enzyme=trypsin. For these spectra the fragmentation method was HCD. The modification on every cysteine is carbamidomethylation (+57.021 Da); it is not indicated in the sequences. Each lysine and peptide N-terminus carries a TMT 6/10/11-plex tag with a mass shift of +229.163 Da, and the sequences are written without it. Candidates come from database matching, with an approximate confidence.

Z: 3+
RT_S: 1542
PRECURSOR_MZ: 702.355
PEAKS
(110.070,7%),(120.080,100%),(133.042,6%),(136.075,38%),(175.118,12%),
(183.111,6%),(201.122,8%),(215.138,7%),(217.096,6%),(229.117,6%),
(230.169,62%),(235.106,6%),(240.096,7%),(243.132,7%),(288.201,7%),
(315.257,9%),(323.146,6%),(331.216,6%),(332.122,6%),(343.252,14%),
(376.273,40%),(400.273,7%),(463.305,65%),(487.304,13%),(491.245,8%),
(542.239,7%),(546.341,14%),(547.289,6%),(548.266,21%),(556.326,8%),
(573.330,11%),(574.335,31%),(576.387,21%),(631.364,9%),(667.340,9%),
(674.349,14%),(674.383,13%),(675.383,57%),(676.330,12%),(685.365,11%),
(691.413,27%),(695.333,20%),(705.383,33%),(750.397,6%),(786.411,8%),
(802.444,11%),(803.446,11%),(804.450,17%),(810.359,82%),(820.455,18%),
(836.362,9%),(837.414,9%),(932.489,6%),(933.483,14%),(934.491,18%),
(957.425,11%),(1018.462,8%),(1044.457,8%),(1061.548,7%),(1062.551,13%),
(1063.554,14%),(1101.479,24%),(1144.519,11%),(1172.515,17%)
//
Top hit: TCGFDFSGALEDISK
ID confidence: 0.99
Modified residues: only the fixed ones; Monoisotopic mass: 2104.0553 Da; Intensity explained: 57%; Bonds covered: 14 of 14; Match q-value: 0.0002
Labelled peaks: F immonium at 120.080; C(cam) immonium at 133.042; int(IS-H2O) at 183.111; int(IS) at 201.122; int(LE-CO) at 215.138; int(FS-H2O) at 217.096; int(DI) at 229.117; cleaved tag at 230.169; int(FS) at 235.106; int(LE) at 243.132; b_1 at 331.216; y_1 at 376.273; y_2 at 463.305; b_2 at 491.245; b_3 at 548.266; y_3 at 576.387; a_4 at 667.340; y_4-NH3 at 674.383; y_4 at 691.413; b_4 at 695.333; y_5-H2O at 802.444; b_5 at 810.359; y_5 at 820.455; b_6 at 957.425; b_7 at 1044.457; b_8 at 1101.479; a_9 at 1144.519; b_9 at 1172.515